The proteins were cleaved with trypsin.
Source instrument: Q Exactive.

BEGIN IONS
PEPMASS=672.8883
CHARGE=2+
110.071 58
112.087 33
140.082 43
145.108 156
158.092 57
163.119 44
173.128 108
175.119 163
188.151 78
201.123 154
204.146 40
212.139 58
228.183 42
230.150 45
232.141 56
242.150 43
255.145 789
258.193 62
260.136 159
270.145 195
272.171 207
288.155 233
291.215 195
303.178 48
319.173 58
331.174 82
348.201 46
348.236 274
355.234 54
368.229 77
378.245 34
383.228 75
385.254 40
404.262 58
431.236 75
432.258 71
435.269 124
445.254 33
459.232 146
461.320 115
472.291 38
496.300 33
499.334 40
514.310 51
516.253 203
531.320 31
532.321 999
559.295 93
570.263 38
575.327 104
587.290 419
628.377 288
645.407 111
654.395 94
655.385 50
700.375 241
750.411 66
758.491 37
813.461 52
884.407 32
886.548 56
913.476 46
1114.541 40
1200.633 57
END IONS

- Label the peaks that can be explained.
  whole tag = 145.108 | a1+ = 232.141 | internal-GAL = 242.150 | b1+ = 260.136 | y1+ = 291.215 | a2+ = 303.178 | b2+ = 331.174 | y2+ = 348.236 | internal-GALI = 355.234 | a3+ = 431.236 | y3+ = 435.269 | b3+ = 459.232 | y4-H2O+ = 514.310 | b4+ = 516.253 | y4+ = 532.321 | a5+ = 559.295 | b5-NH3+ = 570.263 | b5+ = 587.290 | y5-NH3+ = 628.377 | y5+ = 645.407 | b6+ = 700.375 | y6+ = 758.491 | b7+ = 813.461 | y8+ = 886.548

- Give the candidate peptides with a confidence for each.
  1. (itraq4)-DAQGALIPSGK(itraq4) (99%)